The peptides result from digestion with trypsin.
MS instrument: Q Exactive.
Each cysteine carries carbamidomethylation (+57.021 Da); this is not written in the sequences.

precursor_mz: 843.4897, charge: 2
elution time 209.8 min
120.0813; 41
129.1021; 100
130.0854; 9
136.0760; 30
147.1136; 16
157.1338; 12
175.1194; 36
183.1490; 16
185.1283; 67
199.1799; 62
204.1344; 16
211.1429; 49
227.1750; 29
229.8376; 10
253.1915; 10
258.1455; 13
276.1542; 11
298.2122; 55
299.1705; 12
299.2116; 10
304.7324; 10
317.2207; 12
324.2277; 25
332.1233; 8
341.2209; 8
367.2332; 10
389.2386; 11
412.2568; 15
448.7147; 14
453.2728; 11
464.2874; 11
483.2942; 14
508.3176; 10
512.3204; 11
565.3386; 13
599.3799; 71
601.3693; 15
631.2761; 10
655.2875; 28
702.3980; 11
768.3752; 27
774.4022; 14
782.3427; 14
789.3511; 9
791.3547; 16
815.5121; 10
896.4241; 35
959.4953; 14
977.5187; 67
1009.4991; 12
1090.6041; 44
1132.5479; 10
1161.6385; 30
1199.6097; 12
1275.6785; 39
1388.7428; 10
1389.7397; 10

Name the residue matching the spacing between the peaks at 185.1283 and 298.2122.
The match is leucine or isoleucine (L/I): gap 113.0839, residue mass 113.0841.

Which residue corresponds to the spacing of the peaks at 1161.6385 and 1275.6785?
The residue mass of asparagine (N) is 114.0429, which matches the gap of 114.0400.

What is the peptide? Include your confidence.
IAILNALGAFHTFLGK
Conf.: 99%

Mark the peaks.
ion	m/z
immonium F	120.08
y1-H2O	129.10
y1-NH3	130.09
y1	147.11
a2	157.13
b2	185.13
y2	204.13
b3	298.21
internal-LNA	299.17
y3	317.22
internal-ILN	341.22
internal-AILN	412.26
y4	464.29
b5-NH3	508.32
y5	565.34
y6	702.40
y9-H2O	959.50
y9	977.52
y10	1090.60
y11	1161.64
y12	1275.68